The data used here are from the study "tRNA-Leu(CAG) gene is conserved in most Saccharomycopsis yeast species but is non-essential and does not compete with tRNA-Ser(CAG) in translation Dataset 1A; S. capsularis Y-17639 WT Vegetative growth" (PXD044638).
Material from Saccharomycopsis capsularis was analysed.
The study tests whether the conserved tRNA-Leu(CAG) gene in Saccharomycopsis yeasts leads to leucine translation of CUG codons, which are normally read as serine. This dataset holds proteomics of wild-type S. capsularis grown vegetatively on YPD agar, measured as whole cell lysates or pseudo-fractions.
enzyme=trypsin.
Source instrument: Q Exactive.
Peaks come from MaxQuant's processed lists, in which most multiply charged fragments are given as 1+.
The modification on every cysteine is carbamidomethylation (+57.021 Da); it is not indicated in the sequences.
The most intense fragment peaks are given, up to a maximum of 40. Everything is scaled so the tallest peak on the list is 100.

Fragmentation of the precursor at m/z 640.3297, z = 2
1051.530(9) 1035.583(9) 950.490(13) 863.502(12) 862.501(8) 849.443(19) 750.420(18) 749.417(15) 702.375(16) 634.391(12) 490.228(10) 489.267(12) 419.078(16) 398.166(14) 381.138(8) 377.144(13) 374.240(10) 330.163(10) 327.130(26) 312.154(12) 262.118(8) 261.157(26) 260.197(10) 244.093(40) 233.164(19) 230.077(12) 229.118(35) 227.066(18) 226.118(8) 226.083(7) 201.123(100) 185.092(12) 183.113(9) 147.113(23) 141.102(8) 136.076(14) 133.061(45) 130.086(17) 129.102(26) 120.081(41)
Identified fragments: [(147.113, "y1 +K"), (261.157, "y2 +N"), (374.240, "y3 +L"), (489.267, "y4 +D"), (702.375, "y6 +NV"), (849.443, "y7 +F"), (950.490, "y8 +T"), (1051.530, "y9 +T"), (229.118, "b2 +DL"), (330.163, "b3 +T"), (129.102, "y1-H2O"), (130.086, "y1-NH3"), (312.154, "b3-H2O"), (201.123, "a2"), (262.118, "internal FN"), (120.081, "immonium F")]
Putative IDs: {"DLTTFNVDLNK": 0.99}
Modifications: none
Molecular formula: C56H90N14O20
Calculated monoisotopic mass: 1278.6456 Da
Precursor error: -0.6 ppm
Protein match: Multifunctional tryptophan biosynthesis protein (DASC09_031940, A0AAV5QMK6)
Position in protein: 428-438
Stretches of unproven order: D1-L2, N6-V7